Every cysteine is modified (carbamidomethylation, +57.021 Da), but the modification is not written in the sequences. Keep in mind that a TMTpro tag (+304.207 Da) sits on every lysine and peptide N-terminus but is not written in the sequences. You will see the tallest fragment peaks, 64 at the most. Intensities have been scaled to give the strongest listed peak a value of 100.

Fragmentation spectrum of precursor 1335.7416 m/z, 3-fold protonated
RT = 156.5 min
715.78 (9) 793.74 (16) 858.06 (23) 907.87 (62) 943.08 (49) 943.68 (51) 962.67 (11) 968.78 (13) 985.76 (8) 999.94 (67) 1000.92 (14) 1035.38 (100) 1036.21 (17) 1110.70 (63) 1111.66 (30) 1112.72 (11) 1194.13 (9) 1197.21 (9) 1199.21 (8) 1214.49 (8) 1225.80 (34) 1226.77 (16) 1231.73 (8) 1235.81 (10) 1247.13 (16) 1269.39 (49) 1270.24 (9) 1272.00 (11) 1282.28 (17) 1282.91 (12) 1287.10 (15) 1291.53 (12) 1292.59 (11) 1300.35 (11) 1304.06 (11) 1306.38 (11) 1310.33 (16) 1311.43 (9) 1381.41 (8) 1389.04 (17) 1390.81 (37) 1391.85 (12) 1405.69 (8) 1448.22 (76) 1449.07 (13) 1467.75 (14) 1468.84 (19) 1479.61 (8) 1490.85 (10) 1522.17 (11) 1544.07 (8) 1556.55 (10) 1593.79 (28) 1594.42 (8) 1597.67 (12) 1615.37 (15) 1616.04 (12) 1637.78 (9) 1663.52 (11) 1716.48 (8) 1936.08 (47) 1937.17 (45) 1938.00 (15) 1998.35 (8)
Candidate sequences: {"KGPAPELQGVEVALAPEELELDPMAMTQK with an M+1 precursor": "uncertain, 45%", "KGPAPELQ(+0.98)GVEVALAPEELELDPMAMTQK": "outside chance, 35%", "other": "outside chance, 20%"}
Precursor neutral mass: 4004.203 Da (M+1 peak)
Peak annotations under the best match:
m/z 715.78: b8²⁺
m/z 793.74: b10²⁺
m/z 858.06: b11²⁺
m/z 907.87: b12²⁺
m/z 943.08: b13²⁺
m/z 962.67: b4
m/z 968.78: y14²⁺
m/z 999.94: b14²⁺
m/z 1035.38: b15²⁺
m/z 1110.70: y7
m/z 1111.66: y7 isotope
m/z 1225.80: y8
m/z 1226.77: y8 isotope
m/z 1269.39: b19²⁺
m/z 1381.41: b21-H2O²⁺
m/z 1448.22: b22²⁺
m/z 1467.75: y10
m/z 1468.84: b9-H2O
m/z 1522.17: y25²⁺
m/z 1597.67: b25²⁺
m/z 1936.08: y14
m/z 1937.17: y14 isotope
m/z 1998.35: b14

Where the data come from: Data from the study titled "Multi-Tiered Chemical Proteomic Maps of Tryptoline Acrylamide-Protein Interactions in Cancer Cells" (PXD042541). The sample comes from Homo sapiens. Sample details: strain: Ramos; material: cells. Digested with trypsin. For these spectra the fragmentation method was CID. Fragment m/z values are accurate only to about 0.5.